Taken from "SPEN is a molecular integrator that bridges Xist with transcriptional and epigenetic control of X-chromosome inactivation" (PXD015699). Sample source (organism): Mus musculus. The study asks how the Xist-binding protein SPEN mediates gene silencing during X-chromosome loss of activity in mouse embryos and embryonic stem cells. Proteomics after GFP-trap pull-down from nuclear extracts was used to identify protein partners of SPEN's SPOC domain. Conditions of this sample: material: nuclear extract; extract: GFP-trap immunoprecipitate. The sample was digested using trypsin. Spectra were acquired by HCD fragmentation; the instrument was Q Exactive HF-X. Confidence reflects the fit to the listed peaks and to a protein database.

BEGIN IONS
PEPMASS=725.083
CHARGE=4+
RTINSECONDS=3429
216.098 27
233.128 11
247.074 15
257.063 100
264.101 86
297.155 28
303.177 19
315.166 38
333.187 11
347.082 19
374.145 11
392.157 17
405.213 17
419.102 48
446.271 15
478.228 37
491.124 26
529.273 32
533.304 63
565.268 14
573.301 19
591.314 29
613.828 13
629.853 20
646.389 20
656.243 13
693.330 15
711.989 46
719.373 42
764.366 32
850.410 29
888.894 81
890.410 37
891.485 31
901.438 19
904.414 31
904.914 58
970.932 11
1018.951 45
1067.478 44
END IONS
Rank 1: QGPGGPAQAPPYPGMNRTDDMMVPEQR
Probability: 0.90
Competing matches: -
Bonds covered: 7 of 26
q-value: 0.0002
Taxon: Mus musculus
Residues the ladder does not order: Q1-A7, P11-Y12, P13-V23, P24-E25, Q26-R27
Fragment matches:
int. PAQ: 297.155
y2: 303.177
y4: 529.273
b7: 565.268
b8: 693.330
y18+++: 711.989
b9: 764.366
y15++: 888.894
y17++: 1018.951
y18++: 1067.478